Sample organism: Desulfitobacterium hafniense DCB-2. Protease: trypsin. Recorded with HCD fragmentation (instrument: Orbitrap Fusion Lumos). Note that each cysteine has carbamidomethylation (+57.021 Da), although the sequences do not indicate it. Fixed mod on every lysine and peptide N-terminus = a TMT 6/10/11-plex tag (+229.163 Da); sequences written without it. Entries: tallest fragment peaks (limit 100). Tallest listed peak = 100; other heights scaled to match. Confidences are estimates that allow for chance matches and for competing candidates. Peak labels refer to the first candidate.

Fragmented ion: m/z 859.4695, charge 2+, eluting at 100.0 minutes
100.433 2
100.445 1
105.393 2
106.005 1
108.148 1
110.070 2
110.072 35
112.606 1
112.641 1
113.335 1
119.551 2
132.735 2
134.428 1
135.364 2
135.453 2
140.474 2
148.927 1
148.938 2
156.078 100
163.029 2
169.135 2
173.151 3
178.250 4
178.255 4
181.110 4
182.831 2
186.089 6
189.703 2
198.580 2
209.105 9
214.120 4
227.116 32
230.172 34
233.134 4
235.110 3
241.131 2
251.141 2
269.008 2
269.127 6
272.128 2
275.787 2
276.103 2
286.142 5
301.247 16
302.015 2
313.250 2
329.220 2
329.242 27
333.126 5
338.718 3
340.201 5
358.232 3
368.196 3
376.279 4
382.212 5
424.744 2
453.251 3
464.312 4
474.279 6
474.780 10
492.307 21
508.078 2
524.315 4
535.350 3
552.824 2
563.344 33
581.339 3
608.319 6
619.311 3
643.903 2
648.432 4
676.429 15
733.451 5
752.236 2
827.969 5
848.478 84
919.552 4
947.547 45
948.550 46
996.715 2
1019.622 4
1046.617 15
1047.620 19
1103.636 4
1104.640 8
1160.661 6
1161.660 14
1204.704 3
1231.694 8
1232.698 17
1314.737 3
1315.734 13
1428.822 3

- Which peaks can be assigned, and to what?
  y1 +H at 156.078, y2 +A at 227.116, y3 +L at 340.201, b1 +V at 329.242, b2 +Y at 492.307, b3 +A at 563.344, b4 +L at 676.429, b5 +G at 733.451, b6 +D at 848.478, b7 +V at 947.547, b8 +V at 1046.617, b9 +G at 1103.636, b10 +G at 1160.661, b11 +A at 1231.694, y2-H2O at 209.105, y7-CH4SO at 608.319, b12-CH4SO at 1314.737, a1 at 301.247, a2 at 464.312, a3 at 535.350, a4 at 648.432, a7 at 919.552, int(GGA) at 186.089, int(VGG) at 214.120, int(YA) at 235.110, int(GDV) at 272.128, int(GAM(ox)) at 276.103, int(LGD) at 286.142, int(GGAM(ox)) at 333.126, imm. H at 110.072, whole tag at 230.172, b7 13C at 948.550, b8 13C at 1047.620

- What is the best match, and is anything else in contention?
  {"VYALGDVVGGAM(ox)LAH": 0.99}

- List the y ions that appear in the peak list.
  y1, y2 and y3.

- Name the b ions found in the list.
  b1, b2, b3, b4, b5, b6, b7, b8, b9, b10 and b11.

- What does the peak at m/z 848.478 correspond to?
  At m/z 848.478 the ion is b6, which denotes the first 6 residues (VYALGD), charge 1+.